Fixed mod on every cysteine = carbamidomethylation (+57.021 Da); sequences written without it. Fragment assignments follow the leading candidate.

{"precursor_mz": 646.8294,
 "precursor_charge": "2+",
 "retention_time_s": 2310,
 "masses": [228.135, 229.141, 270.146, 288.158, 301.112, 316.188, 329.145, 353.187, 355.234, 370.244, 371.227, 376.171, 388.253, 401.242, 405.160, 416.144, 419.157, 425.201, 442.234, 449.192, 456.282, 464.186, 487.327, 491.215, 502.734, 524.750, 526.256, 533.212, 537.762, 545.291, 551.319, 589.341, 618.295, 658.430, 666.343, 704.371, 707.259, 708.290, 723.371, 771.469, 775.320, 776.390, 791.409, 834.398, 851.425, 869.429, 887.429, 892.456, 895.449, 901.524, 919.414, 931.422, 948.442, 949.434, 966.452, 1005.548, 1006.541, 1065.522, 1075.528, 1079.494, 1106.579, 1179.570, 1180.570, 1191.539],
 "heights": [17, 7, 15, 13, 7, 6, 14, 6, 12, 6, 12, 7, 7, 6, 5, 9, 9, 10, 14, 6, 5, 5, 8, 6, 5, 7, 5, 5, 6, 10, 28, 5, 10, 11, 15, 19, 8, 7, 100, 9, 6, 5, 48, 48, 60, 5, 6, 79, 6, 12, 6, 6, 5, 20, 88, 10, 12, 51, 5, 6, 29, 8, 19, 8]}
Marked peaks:
b2 228.135
internal-DQG 301.112
internal-NVD 329.145
y6-H2O++ 353.187
y3-H2O 370.244
y3-NH3 371.227
y3 388.253
internal-DQGD 416.144
b4-NH3 425.201
b4 442.234
y9-NH3++ 524.750
y4 551.319
y5 666.343
y6 723.371
y7-NH3 834.398
y7 851.425
y8-H2O 948.442
y8-NH3 949.434
y8 966.452
y9 1065.522
y10 1179.570
Sequences that fit:
- LNVDQGDYQLK (confident, 99%)
Elemental formula: C56H89N15O20 | Calculated mass: 1291.6408 Da | Mass error: +2.6 ppm | Explained intensity: 53% | Bonds covered: 8 of 10 | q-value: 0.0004 | Protein match: Ig-like domain-containing protein (BJG266_LOCUS12101, A0A813U3R9) | Residues whose order the peaks leave open: Q9-K11

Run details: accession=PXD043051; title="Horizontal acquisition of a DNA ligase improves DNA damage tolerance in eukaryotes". Source organism: Adineta vaga. Recorded for this sample: material: whole animal soluble protein extract. Proteolysis was carried out with trypsin. Instrument for these spectra: timsTOF Pro.